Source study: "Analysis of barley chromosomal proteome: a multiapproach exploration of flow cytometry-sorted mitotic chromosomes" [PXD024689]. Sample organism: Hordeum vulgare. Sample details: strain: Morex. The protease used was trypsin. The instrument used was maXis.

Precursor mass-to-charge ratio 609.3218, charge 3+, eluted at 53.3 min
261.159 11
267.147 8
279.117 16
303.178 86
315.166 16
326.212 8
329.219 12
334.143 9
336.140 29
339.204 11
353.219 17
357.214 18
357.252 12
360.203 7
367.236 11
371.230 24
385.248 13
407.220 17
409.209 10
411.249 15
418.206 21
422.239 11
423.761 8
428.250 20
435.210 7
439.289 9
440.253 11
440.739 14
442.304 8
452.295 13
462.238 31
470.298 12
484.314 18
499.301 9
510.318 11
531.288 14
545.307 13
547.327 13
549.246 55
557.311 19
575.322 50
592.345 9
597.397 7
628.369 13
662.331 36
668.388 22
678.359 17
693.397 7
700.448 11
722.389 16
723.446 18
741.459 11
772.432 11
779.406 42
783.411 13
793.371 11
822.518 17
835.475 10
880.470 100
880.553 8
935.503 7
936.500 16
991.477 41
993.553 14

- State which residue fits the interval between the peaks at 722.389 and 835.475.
  Observed 113.086, residue mass 113.084, matched to leucine or isoleucine (L/I).

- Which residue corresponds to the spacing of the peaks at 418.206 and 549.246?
  Observed 131.040, residue mass 131.040, matched to methionine (M).

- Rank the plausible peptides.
  IFFGEKIPTMIMDQR
Conf.: firm

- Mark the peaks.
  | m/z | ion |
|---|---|
| 303.178 | y(2)+ |
| 418.206 | y(3)+ |
| 549.246 | y(4)+ |
| 662.331 | y(5)+ |
| 793.371 | y(6)+ |
| 991.477 | y(8)+ |
| 261.159 | b(2)+ |
| 722.389 | b(6)+ |
| 835.475 | b(7)+ |
| 315.166 | int. GEK |
| 334.143 | int. FGE |
| 353.219 | int. EKI-H2O |
| 371.230 | int. EKI |
| 428.250 | int. GEKI |
| 462.238 | int. FGEK |

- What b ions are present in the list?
  b2, b6 and b7.

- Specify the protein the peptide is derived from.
  Predicted protein (LOC123448534, F2D270), residues 335 to 349.

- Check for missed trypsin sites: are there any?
  No cut occurred after K6, so the count is 1.

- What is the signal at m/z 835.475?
  The signal at m/z 835.475 corresponds to b(7)+, namely the first 7 residues (IFFGEKI), charge 1+.